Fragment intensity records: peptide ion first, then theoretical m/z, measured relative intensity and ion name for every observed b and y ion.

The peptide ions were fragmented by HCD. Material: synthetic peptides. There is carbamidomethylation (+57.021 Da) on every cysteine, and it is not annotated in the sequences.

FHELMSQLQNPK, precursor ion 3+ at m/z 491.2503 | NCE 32
873.392 [10%] (b7+);
745.334 [25%] (b6+);
727.410 [2%] (y6+);
658.302 [20%] (b5+);
599.351 [100%] (y5+);
527.261 [38%] (b4+);
486.267 [63%] (y4+);
414.177 [55%] (b3+);
373.171 [11%] (b6++);
358.208 [38%] (y3+);
329.655 [6%] (b5++);
285.135 [89%] (b2+);
244.166 [92%] (y2+);
207.592 [13%] (b3++);
147.113 [33%] (y1+)

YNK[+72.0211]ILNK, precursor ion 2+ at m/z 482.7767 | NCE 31
818.441 [3%] (b6+);
801.483 [86%] (y6+);
704.398 [7%] (b5+);
687.440 [86%] (y5+);
591.314 [13%] (b4+);
487.324 [40%] (y4+);
478.230 [79%] (b3+);
401.245 [13%] (y6++);
374.240 [78%] (y3+);
344.224 [7%] (y5++);
296.160 [4%] (b4++);
278.114 [30%] (b2+);
261.156 [86%] (y2+);
244.166 [100%] (y4++);
147.113 [85%] (y1+)

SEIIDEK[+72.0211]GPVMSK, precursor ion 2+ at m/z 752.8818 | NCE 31
1288.682 [10%] (y11+);
1175.598 [40%] (y10+);
1062.514 [51%] (y9+);
947.487 [15%] (y8+);
944.457 [2%] (b8+);
818.444 [26%] (y7+);
636.313 [11%] (b11++);
618.328 [40%] (y6+);
588.302 [9%] (y10++);
561.307 [19%] (y5+);
558.277 [2%] (b5+);
474.247 [2%] (y8++);
464.254 [6%] (y4+);
443.250 [4%] (b4+);
365.185 [24%] (y3+);
330.166 [70%] (b3+);
234.145 [22%] (y2+);
217.082 [100%] (b2+);
147.113 [21%] (y1+)

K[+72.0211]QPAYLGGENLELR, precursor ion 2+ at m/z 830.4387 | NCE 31
1331.695 [28%] (y12+);
1243.632 [1%] (b11+);
1234.643 [2%] (y11+);
1163.605 [5%] (y10+);
1000.542 [5%] (y9+);
887.462 [13%] (b8+);
887.458 [13%] (y8+);
830.441 [100%] (b7+);
830.437 [100%] (y7+);
773.419 [1%] (b6+);
773.415 [1%] (y6+);
743.383 [1%] (b13++);
666.351 [4%] (y12++);
644.373 [1%] (y5+);
497.272 [2%] (b4+);
444.235 [1%] (b8++);
444.233 [1%] (y8++);
426.235 [1%] (b3+);
417.246 [3%] (y3+);
329.182 [24%] (b2+);
288.203 [3%] (y2+);
175.119 [11%] (y1+)